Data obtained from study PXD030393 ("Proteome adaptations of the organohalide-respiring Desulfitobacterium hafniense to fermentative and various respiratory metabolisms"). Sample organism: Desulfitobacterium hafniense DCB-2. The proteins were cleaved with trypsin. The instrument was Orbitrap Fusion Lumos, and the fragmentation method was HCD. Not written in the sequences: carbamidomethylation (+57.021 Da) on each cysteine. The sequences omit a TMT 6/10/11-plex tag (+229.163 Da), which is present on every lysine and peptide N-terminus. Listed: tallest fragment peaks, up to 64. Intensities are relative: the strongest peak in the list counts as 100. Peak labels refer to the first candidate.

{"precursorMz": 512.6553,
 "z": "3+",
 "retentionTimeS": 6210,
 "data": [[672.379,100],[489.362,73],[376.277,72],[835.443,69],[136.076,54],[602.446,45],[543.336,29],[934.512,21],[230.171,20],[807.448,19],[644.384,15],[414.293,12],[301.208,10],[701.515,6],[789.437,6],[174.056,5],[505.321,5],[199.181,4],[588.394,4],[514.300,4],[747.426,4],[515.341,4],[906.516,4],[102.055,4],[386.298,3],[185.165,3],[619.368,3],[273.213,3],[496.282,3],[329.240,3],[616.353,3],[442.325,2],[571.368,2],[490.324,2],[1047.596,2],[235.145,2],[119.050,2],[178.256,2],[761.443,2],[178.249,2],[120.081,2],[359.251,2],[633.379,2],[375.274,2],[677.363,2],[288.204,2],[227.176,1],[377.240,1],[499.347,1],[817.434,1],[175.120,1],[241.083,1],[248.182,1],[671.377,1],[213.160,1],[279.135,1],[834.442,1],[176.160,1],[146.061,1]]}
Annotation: 376.277 (y1 +K) | 489.362 (y2 +L) | 602.446 (y3 +L) | 701.515 (y4 +V) | 301.208 (b1 +A) | 414.293 (b2 +I) | 543.336 (b3 +E) | 672.379 (b4 +E) | 835.443 (b5 +Y) | 934.512 (b6 +V) | 1047.596 (b7 +L) | 359.251 (y1-NH3) | 817.434 (b5-H2O) | 273.213 (a1) | 386.298 (a2) | 515.341 (a3) | 644.384 (a4) | 807.448 (a5) | 906.516 (a6) | 185.165 (int. VL-CO) | 199.181 (int. LL-CO) | 213.160 (int. VL) | 227.176 (int. LL) | 102.055 (immonium E) | 136.076 (immonium Y) | 230.171 (intact tag)
Sequence: AIEEYVLLK
Reliability: 99%
Monoisotopic mass: 1534.9376 Da; Explained intensity: 88%; Bonds covered: 8 of 8; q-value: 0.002; Species: Desulfitobacterium hafniense; Precursor neutral mass: 1534.944 Da; Residues the ladder does not order: none